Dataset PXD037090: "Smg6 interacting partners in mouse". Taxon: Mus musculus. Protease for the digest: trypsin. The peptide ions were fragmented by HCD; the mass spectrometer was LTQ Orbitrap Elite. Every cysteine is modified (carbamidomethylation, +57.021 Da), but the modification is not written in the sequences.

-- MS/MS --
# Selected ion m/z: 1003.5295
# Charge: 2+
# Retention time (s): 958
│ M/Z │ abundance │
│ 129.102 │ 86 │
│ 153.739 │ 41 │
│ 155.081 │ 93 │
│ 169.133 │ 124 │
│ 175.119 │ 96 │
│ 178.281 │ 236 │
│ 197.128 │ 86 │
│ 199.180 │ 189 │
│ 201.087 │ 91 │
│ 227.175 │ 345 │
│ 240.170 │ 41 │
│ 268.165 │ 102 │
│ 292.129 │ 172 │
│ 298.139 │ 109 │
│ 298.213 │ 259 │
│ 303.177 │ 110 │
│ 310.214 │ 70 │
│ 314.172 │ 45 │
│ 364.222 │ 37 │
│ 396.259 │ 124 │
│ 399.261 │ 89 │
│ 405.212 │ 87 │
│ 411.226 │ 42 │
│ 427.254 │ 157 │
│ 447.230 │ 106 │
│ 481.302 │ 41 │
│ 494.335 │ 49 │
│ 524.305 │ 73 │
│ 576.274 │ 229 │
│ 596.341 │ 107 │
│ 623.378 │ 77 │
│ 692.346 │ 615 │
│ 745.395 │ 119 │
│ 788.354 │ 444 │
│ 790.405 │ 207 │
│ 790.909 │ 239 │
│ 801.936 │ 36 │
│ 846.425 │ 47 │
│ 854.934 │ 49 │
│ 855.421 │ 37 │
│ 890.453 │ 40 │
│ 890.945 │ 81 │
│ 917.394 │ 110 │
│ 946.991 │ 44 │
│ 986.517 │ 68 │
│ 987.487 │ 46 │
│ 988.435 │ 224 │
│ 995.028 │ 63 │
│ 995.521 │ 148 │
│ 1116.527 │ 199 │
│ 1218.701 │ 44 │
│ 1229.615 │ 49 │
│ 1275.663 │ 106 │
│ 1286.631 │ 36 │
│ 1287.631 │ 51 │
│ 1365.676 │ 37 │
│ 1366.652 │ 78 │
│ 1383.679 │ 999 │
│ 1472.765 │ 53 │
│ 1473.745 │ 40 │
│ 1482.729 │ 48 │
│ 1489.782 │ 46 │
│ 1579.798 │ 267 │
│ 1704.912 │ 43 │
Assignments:
  155.081 int(PG)
  169.133 int(PV-CO)
  175.119 y1
  197.128 int(PV)
  199.180 a2
  201.087 int(AE)
  227.175 b2
  268.165 int(PGI)
  298.139 int(AEP)
  298.213 b3
  314.172 int(LAE)
  396.259 int(PGIK)
  399.261 a4
  411.226 int(LAEP)
  427.254 b4
  447.230 y4
  524.305 b5
  576.274 y5
  596.341 int(PGIKAE)
  623.378 b6
  692.346 y13 2+
  788.354 y7
  790.405 y15 2+
  790.909 y15 2+ isotope
  846.425 y16-NH3 2+
  854.934 y16 2+
  890.453 y17 2+
  917.394 y8
  946.991 y18 2+
  988.435 y9
  995.028 precursor-NH3 2+
  995.521 precursor-NH3 2+ isotope
  1116.527 y10
  1218.701 b12
  1229.615 y11
  1286.631 y12
  1287.631 y12 isotope
  1365.676 y13-H2O
  1366.652 y13-NH3
  1383.679 y13
  1579.798 y15
Rank 1: LLAEPVPGIKAEPDESNAR
Confidence: high
Next best: none found
Molecular formula: C87H144N24O30
Error: -1.8 ppm
Matched intensity: 79%
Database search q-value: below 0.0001
Taxon: Mus musculus
Residues the ladder does not order: P13-D14, S16-A18